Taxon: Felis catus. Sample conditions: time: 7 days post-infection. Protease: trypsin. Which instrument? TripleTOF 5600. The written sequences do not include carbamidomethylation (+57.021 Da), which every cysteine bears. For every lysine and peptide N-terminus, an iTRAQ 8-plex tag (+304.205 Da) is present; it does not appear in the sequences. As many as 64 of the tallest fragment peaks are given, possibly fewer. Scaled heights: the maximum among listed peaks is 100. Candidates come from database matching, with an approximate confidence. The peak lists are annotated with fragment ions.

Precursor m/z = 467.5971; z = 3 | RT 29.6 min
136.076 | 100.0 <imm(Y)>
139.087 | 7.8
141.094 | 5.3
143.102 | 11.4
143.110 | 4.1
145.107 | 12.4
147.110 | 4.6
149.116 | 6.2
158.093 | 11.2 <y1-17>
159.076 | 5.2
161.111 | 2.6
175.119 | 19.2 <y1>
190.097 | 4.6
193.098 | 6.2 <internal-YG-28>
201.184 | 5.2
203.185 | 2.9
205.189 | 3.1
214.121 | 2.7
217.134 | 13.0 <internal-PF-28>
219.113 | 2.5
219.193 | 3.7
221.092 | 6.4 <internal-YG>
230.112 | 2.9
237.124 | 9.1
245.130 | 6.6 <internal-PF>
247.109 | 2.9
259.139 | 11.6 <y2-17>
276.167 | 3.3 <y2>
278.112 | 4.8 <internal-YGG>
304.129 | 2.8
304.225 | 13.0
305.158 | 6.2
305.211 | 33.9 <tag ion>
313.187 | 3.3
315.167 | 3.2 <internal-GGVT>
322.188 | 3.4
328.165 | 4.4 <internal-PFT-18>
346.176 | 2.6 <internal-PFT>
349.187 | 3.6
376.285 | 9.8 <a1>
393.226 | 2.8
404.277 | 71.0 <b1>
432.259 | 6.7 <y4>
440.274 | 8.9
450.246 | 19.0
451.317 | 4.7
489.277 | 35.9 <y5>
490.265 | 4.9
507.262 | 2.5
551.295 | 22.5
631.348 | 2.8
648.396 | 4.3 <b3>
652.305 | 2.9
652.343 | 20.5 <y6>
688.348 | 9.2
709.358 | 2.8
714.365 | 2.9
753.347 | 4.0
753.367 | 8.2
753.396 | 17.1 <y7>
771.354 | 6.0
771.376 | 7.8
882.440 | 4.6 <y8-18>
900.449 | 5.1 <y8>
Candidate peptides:
  VPFTYGGVTR, probability 99%
Modified residues: only the fixed ones | Chemical formula: C58[13C]7H101N16[15N]O17 | Matched intensity: 62% | Backbone bonds with an ion: 8 of 9 | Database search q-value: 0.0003 | From protein: Joining chain of multimeric IgA and IgM (AK6, A0ABI7X8W1) | Location: 204-213 | Taxon: Felis catus | Neutral mass: 1399.769 Da | Order not shown by the fragments: G7-V8